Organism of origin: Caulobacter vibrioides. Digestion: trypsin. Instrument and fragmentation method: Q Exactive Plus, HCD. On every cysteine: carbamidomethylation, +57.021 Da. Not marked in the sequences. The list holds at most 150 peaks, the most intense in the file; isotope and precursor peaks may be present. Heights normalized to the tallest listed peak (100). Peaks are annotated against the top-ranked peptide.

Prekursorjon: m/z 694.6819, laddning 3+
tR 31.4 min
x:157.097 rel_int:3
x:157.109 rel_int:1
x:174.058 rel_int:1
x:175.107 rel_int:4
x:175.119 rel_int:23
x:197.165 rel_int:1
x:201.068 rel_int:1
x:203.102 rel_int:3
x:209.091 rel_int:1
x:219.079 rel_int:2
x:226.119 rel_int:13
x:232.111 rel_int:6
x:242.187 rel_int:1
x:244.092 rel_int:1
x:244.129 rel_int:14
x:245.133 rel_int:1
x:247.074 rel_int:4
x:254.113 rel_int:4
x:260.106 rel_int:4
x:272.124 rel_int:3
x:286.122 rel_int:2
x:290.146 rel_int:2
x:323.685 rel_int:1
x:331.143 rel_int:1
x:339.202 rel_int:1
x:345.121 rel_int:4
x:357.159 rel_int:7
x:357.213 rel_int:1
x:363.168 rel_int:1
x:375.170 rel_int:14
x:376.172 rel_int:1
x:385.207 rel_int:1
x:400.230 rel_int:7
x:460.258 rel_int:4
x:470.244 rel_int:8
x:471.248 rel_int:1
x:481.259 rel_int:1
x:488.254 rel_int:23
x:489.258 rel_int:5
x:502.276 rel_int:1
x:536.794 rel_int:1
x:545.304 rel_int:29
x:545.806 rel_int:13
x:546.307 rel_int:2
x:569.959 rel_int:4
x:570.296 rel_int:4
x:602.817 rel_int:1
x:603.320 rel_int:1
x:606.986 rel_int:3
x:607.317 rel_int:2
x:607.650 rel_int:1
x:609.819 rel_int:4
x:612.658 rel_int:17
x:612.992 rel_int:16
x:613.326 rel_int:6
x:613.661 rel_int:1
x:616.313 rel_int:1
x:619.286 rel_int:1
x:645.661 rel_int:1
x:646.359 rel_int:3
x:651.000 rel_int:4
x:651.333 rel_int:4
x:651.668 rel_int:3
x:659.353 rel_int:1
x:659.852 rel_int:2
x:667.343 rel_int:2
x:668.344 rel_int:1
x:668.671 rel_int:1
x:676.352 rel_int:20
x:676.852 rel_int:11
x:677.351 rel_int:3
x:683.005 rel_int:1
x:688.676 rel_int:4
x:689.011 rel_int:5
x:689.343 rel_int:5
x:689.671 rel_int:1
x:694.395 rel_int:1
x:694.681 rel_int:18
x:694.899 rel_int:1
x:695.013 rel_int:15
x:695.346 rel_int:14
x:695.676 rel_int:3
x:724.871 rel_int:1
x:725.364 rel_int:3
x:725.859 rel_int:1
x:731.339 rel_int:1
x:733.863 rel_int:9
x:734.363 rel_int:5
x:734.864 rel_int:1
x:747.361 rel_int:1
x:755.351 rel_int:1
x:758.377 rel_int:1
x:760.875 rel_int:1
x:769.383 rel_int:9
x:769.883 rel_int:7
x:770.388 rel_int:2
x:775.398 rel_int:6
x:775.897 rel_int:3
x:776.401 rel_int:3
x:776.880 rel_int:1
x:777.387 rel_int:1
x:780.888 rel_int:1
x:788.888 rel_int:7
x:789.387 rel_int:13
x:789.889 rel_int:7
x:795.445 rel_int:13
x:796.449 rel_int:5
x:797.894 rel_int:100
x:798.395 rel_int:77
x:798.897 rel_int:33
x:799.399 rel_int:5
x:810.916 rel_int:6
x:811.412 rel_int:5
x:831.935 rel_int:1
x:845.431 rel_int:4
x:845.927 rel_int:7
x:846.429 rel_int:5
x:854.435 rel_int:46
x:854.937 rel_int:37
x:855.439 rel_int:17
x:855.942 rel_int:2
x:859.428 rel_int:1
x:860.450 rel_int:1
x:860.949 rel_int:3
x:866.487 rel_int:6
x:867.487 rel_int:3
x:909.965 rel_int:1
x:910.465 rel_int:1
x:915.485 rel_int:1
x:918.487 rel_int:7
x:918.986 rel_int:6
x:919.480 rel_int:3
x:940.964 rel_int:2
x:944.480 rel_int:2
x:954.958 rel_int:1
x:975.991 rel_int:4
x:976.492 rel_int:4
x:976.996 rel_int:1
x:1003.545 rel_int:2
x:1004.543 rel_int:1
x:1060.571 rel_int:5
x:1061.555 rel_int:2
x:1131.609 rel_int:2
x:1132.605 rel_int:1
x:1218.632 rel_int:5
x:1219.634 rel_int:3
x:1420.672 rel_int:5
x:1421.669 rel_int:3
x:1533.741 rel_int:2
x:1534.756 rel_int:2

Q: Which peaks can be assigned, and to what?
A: 175.12 y1 +R, 400.23 y3 +PQ, 795.45 y7, 866.49 y8 +A, 1003.55 y9 +H, 502.28 y9++, 1060.57 y10 +G, 1131.61 y11 +A, 1218.63 y12 +S, 609.82 y12++, 659.35 y13++ +V, 724.87 y14++ +M, 775.40 y15++ +T, 810.92 y16++ +A, 860.45 y17++ +V, 203.10 b2 +TT, 157.11 y1-H2O, 345.12 b3-H2O, 175.11 a2, 688.68 p-H2O+++, 694.68 p+++, 689.01 p-H2O+++ M+1, 689.34 p-H2O+++ M+2, 695.01 p+++ M+1, 695.35 p+++ M+2, 695.68 p+++ M+3, 775.90 y15++ M+1, 776.40 y15++ M+2, 796.45 y7 M+1, 811.41 y16++ M+1, 860.95 y17++ M+1, 867.49 y8 M+1, 1004.54 y9 M+1, 1132.61 y11 M+1, 1219.63 y12 M+1

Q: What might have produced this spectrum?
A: TTCVATMVSAGHAPNALPQR
Chance of being right: 99%
Close rivals: none close

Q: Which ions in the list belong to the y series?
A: y1, y3, y7, y8, y9, y10, y11, y12, y13, y14, y15, y16 and y17.